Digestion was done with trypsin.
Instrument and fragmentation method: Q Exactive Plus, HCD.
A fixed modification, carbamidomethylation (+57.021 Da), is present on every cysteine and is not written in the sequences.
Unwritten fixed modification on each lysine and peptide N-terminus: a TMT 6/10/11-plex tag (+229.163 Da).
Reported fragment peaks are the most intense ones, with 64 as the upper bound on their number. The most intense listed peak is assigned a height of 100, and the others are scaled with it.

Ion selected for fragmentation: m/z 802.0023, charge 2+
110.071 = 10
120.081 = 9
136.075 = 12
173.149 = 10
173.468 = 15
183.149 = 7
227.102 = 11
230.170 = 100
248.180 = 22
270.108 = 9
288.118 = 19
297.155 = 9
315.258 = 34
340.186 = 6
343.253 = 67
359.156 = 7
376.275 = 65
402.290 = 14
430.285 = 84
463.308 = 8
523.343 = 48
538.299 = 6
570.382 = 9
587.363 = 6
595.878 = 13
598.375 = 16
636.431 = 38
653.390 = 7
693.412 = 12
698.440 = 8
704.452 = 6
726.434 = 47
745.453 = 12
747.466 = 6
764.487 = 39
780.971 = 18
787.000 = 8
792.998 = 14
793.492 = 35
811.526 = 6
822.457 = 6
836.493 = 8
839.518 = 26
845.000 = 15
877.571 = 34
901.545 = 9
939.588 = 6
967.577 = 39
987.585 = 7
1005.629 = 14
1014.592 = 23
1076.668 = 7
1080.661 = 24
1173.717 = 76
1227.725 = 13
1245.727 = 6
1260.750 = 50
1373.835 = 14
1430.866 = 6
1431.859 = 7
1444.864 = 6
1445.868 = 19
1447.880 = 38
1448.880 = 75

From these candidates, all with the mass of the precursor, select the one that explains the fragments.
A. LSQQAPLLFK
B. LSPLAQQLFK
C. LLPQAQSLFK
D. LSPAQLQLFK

Choice D, LSPAQLQLFK.

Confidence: firm
Fragment matches:
120.081: immonium F
230.170: intact tag
297.155: internal-PAQ
315.258: a(1)+
343.253: b(1)+
376.275: y(1)+
402.290: a(2)+
430.285: b(2)+
523.343: y(2)+
538.299: internal-PAQLQ
570.382: a(4)+
587.363: y(8)++
598.375: b(4)+
636.431: y(3)+
698.440: a(5)+
726.434: b(5)+
747.466: y(4)-NH3+
764.487: y(4)+
792.998: parent-H2O++
793.492: parent-NH3++
811.526: a(6)+
839.518: b(6)+
877.571: y(5)+
967.577: b(7)+
1005.629: y(6)+
1076.668: y(7)+
1080.661: b(8)+
1173.717: y(8)+
1227.725: b(9)+
1260.750: y(9)+